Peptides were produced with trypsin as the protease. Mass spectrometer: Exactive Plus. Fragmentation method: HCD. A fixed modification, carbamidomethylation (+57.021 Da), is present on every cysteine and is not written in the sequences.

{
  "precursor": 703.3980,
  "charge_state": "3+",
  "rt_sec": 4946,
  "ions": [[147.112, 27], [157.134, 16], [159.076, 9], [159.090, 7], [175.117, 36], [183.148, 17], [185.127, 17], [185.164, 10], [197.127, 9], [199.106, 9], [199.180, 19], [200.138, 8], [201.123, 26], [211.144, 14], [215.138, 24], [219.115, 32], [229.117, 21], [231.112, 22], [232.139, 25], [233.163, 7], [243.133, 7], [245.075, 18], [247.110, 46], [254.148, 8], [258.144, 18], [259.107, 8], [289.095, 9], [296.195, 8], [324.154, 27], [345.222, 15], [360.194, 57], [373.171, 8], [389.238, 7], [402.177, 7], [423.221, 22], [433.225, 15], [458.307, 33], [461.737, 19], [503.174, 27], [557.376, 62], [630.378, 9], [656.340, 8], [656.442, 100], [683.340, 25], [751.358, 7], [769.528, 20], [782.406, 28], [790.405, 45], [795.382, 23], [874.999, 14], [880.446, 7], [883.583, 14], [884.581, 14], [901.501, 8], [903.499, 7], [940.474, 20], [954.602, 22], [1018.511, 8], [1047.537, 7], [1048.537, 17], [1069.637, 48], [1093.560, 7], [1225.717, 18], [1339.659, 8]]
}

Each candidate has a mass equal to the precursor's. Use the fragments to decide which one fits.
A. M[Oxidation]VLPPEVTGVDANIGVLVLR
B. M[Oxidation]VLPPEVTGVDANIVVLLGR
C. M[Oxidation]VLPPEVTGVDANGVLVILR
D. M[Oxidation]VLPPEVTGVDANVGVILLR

B, which is M[Oxidation]VLPPEVTGVDANIVVLLGR. b and y ions matched in the spectrum: 14 for A, 17 for B, 13 for C and 13 for D.

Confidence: 99%
Ion assignments: internal TG (159.076); y1+ (175.117); internal LP-CO (183.148); internal VT (201.123); internal LP (211.144); a2+ (219.115); internal EV (229.117); y2+ (232.139); b2+ (247.110); internal VTG (258.144); b3-CH4SO+ (296.195); internal PPE (324.154); y3+ (345.222); b3+ (360.194); internal TGVD (373.171); internal PPEV (423.221); y4+ (458.307); y5+ (557.376); y6+ (656.442); b6+ (683.340); y7+ (769.528); b7+ (782.406); y17++ (874.999); b9+ (940.474); y9+ (954.602); y10+ (1069.637); y12+ (1225.717); b13+ (1339.659)